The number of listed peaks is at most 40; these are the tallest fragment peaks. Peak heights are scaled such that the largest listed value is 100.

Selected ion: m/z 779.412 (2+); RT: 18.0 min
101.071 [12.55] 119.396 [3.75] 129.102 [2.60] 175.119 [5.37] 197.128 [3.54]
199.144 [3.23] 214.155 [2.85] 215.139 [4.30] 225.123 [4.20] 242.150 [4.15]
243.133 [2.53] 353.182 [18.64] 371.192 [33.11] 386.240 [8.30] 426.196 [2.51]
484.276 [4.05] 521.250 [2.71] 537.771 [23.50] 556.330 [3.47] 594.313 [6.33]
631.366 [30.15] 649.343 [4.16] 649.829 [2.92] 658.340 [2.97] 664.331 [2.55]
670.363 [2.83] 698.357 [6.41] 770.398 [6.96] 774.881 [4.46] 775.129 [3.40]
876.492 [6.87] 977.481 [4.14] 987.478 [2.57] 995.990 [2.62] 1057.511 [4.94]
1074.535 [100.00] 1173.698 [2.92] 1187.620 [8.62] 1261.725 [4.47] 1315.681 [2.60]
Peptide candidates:
* ELQIPAQEKTMNR (90%)
Modifications: none; Formula: C65H112N20O22S; Calculated mass: 1556.7981 Da; Explained intensity: 74%; Cleavages seen: 7 of 12; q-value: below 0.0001; From protein: Branched-chain-amino-acid aminotransferase (ilvE, B2UQ25); Stretches of unproven order: E1-L2, A6-E8, T10-N12
Peak labels:
101.07  immonium Q
175.12  y1
214.16  internal-LQ-CO
215.14  a2
225.12  b2-H2O
242.15  internal-LQ
243.13  b2
353.18  b3-H2O
371.19  b3
426.20  internal-PAQE
484.28  b4
521.25  y4
537.77  y9++
594.31  y10++
649.34  y5
649.83  y11-NH3++
658.34  y11++
770.40  parent-H2O++
977.48  y8
1057.51  y9-NH3
1074.54  y9
1187.62  y10
1315.68  y11

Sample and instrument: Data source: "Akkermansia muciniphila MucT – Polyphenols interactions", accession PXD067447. This sample is of Akkermansia muciniphila ATCC BAA-835 origin. enzyme=trypsin. Data were collected with HCD fragmentation on Orbitrap Exploris 480.